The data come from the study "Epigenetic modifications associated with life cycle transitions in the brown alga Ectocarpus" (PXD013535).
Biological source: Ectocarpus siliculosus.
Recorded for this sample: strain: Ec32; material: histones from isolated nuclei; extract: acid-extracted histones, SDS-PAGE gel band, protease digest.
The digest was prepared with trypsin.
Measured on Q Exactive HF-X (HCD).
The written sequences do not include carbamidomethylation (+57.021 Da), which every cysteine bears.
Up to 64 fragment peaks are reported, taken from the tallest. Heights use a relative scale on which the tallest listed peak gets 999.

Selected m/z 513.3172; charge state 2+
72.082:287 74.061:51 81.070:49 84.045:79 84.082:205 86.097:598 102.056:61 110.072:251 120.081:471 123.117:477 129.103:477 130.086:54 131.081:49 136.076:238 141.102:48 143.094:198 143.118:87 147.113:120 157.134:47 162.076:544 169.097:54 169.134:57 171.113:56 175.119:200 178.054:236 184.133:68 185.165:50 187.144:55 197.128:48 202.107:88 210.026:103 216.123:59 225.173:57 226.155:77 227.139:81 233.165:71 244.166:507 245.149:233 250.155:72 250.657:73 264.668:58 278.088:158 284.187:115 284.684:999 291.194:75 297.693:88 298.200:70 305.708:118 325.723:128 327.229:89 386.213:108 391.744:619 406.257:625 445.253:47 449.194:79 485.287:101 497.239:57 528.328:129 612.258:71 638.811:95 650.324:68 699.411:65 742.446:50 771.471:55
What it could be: not identified